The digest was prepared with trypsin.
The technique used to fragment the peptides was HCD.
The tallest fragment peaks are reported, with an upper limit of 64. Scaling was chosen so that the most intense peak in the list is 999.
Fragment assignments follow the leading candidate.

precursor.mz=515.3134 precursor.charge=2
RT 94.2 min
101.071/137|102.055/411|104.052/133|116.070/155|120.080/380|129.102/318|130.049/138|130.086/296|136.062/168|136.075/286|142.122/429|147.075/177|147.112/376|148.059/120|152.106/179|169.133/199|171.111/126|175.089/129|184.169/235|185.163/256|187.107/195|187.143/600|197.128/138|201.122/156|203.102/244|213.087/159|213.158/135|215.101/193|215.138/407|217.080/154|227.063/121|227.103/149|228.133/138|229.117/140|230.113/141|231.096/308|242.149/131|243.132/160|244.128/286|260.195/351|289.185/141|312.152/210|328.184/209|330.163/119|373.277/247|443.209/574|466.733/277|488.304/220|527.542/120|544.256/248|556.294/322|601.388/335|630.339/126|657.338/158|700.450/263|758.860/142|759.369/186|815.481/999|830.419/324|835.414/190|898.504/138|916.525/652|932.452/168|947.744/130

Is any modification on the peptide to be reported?
Modifications to report: none.

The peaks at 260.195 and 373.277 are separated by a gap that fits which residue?
The spacing of 113.082 matches leucine or isoleucine (L/I), whose residue mass is 113.084.

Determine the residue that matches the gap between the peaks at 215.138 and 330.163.
The step is 115.025; aspartate (D) has residue mass 115.027 and matches it.

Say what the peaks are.
147.112 y1; 260.195 y2; 373.277 y3; 488.304 y4; 601.388 y5; 700.450 y6; 815.481 y7; 916.525 y8; 215.138 b2; 330.163 b3; 657.338 b6; 129.102 y1-H2O; 130.086 y1-NH3; 197.128 b2-H2O; 312.152 b3-H2O; 187.143 a2; 328.184 int DVI; 443.209 int DVID

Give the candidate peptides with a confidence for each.
* LTDVIDILK (confidence 0.99)

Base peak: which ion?
m/z 815.481 is y7: the last 7 residues (DVIDILK), charge 1+.

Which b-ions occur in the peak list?
b2, b3 and b6.

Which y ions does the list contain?
y1, y2, y3, y4, y5, y6, y7 and y8.